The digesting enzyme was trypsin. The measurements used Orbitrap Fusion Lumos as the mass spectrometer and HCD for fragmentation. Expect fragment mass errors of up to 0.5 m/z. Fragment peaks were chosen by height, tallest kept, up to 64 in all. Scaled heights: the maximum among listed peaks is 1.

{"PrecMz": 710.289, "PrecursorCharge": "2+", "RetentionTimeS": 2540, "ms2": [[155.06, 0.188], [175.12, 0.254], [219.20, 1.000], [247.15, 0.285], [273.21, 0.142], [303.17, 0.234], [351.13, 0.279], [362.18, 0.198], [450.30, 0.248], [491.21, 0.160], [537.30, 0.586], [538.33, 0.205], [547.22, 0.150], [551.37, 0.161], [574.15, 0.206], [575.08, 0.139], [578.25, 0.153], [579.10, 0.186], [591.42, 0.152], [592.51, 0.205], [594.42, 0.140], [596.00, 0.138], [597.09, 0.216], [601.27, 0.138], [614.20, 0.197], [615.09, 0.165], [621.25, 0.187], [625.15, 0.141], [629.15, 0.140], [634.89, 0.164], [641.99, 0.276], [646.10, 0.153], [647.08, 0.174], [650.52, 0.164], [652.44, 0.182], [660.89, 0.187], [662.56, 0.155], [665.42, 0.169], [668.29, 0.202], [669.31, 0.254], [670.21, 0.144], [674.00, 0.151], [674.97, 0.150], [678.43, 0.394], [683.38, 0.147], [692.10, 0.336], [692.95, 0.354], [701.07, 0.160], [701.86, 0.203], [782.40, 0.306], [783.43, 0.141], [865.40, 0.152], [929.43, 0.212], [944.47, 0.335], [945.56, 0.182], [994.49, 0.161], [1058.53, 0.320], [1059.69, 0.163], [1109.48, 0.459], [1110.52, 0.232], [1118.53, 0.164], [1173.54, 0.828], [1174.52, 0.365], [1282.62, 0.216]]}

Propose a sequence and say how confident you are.
M(ox)VDEM(ox)NMSFQR
Conf.: 98%
Also possible: none found

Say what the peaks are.
175.12 is y1 +R; 303.17 is y2 +Q; 450.30 is y3 +F; 537.30 is y4 +S; 668.29 is y5 +M; 782.40 is y6 +N; 929.43 is y7 +M(ox); 1058.53 is y8 +E; 1173.54 is y9 +D; 247.15 is b2 +M(ox)V; 362.18 is b3 +D; 491.21 is b4 +E; 865.40 is b7-H2O; 219.20 is a2; 538.33 is y4 13C; 783.43 is y6 13C; 1059.69 is y8 13C; 1174.52 is y9 13C

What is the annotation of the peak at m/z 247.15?
m/z 247.15 is identified as b2, representing the first 2 residues (MV), charge 1+.

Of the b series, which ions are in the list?
b2, b3 and b4.

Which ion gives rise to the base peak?
Ion a2 is the peak at m/z 219.20: the first 2 residues (MV), charge 1+, minus CO.

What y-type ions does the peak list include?
y1, y2, y3, y4, y5, y6, y7, y8 and y9.